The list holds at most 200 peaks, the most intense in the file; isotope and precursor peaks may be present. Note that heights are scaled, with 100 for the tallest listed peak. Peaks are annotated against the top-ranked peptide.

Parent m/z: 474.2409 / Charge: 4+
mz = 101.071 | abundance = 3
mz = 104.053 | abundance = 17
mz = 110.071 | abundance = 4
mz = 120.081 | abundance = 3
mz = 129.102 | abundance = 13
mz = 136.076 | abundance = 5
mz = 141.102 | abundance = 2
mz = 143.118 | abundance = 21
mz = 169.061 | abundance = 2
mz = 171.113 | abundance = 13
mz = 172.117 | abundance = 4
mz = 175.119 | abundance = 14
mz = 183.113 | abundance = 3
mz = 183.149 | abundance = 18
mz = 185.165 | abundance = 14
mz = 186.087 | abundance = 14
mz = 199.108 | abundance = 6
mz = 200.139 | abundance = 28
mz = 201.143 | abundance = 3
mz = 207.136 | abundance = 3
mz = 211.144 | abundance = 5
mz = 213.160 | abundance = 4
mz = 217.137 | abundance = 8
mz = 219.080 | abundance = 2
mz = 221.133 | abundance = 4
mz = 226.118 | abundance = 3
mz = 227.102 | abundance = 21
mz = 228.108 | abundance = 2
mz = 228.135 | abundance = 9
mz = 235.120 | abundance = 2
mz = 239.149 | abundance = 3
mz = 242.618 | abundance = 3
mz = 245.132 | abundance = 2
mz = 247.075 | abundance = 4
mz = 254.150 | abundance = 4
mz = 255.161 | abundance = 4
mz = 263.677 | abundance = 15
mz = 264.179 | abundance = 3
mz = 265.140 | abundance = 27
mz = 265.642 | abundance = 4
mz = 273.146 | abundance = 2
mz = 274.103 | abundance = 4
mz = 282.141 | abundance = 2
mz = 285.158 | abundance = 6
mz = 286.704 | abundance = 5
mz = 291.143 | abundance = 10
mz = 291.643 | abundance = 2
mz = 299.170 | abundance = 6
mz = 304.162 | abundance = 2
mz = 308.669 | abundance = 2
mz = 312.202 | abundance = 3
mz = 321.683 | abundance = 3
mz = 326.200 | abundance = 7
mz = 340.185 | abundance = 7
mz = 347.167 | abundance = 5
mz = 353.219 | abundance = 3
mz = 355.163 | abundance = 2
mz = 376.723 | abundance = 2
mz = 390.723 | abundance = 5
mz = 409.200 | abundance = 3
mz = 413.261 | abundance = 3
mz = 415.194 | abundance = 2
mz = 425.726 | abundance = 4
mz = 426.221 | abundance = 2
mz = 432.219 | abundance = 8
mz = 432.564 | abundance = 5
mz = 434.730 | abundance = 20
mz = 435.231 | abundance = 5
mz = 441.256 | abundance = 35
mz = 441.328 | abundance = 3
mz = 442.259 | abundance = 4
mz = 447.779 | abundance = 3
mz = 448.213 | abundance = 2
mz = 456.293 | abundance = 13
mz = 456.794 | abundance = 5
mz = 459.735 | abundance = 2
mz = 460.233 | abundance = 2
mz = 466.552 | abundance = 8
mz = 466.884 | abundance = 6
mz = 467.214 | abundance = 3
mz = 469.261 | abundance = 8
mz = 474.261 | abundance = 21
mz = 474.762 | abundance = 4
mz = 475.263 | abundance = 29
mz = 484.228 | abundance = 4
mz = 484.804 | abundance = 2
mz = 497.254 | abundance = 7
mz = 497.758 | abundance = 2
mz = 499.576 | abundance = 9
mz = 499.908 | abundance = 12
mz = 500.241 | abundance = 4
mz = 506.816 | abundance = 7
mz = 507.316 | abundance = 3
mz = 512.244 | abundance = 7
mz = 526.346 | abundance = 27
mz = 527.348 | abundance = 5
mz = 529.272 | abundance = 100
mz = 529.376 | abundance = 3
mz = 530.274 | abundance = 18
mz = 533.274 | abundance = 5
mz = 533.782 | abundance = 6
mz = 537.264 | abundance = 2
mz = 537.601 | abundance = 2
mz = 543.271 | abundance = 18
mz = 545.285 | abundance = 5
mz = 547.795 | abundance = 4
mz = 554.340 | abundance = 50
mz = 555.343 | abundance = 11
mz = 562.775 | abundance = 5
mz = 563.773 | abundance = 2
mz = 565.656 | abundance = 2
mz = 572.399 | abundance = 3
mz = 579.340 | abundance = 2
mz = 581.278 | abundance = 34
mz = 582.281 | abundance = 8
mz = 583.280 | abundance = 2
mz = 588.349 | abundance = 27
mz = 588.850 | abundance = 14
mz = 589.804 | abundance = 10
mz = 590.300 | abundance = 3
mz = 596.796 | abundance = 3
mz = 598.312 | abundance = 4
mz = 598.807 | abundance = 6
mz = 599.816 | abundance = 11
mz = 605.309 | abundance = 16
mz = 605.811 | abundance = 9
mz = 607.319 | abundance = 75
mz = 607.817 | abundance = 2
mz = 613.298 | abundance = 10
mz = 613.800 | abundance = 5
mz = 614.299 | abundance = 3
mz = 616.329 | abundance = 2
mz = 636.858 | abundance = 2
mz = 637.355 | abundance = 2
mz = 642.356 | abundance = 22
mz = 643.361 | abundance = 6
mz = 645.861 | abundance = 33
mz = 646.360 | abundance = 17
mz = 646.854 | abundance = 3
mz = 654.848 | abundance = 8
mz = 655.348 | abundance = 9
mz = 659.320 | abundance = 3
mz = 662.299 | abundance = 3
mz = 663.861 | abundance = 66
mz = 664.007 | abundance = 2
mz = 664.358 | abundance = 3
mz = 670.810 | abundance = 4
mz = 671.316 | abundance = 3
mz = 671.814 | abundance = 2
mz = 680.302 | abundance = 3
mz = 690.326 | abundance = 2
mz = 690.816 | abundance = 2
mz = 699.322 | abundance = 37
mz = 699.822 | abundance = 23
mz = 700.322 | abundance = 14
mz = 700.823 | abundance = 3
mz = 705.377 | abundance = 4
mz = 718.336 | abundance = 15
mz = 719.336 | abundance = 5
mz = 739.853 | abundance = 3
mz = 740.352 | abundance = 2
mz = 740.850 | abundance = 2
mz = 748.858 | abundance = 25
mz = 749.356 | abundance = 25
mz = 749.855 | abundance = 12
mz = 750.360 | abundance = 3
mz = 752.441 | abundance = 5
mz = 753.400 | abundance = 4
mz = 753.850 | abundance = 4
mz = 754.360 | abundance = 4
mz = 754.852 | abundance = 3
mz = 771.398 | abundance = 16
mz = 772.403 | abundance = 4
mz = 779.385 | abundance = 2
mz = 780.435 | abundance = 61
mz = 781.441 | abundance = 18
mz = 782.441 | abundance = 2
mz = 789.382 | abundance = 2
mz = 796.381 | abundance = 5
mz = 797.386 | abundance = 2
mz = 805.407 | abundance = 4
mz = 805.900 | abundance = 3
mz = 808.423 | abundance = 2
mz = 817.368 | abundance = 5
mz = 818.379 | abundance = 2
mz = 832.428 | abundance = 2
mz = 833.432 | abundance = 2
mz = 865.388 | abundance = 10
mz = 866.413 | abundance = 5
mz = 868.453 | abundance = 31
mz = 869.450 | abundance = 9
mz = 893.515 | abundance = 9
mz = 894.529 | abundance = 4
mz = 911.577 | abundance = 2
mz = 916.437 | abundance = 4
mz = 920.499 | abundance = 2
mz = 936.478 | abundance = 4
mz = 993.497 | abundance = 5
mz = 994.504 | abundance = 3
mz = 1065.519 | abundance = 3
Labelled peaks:
175.119: y1 +R
347.167: y3 +GD
484.228: y4 +H
242.618: y4²⁺
581.278: y5 +P
291.143: y5²⁺
718.336: y6 +H
993.497: y8 +KF
497.254: y8²⁺
562.775: y9²⁺ +M
613.298: y10²⁺ +T
409.200: y10³⁺
670.810: y11²⁺ +D
699.322: y12²⁺ +G
466.552: y12³⁺
748.858: y13²⁺ +V
499.576: y13³⁺
805.407: y14²⁺ +I
537.264: y14³⁺
171.113: b2 +VA
285.158: b3 +N
282.141: y5-H2O²⁺
662.299: y11-NH3²⁺
690.326: y12-H2O²⁺
690.816: y12-NH3²⁺
739.853: y13-H2O²⁺
143.118: a2
274.103: internal-GDT
299.170: internal-ANI
104.053: M immonium
110.071: H immonium
120.081: F immonium
172.117: b2 iso1
291.643: y5²⁺ iso1
466.884: y12³⁺ iso1
497.758: y8²⁺ iso1
499.908: y13³⁺ iso1
500.241: y13³⁺ iso2
537.601: y14³⁺ iso1
582.281: y5 iso1
583.280: y5 iso2
613.800: y10²⁺ iso1
614.299: y10²⁺ iso2
671.316: y11²⁺ iso1
671.814: y11²⁺ iso2
699.822: y12²⁺ iso1
700.322: y12²⁺ iso2
700.823: y12²⁺ iso3
719.336: y6 iso1
740.352: y13-H2O²⁺ iso1
740.850: y13-H2O²⁺ iso2
749.356: y13²⁺ iso1
749.855: y13²⁺ iso2
750.360: y13²⁺ iso3
994.504: y8 iso1
Rank 1: VANIVGDTMKFHPHGDR 0.99
Modifications: none
Monoisotopic mass: 1892.9316 Da
Intensity explained: 25%
Backbone bonds with an ion: 13 of 16
Protein's organism: Akkermansia muciniphila
Order not fixed by the main ion series: V1-A2, K10-F11, G15-D16
Probably mixed in: VRGQIPELPQER, charge 3, m/z 474.60; its peaks: y2 304.162, y3 432.219, b4 441.256, y4 529.272, b5 554.340, y5 642.356, y6 771.398, b7 780.435, y7 868.453, b8 893.515

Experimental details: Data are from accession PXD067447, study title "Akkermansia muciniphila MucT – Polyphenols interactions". In terms of species, the sample is from Akkermansia muciniphila ATCC BAA-835. Conditions of this sample: strain: MucT (ATCC BAA-835); material: cells; medium: basal medium; treatment: vehicle control; time: 21 h. enzyme=trypsin. Spectra from Orbitrap Exploris 480, fragmentation method HCD.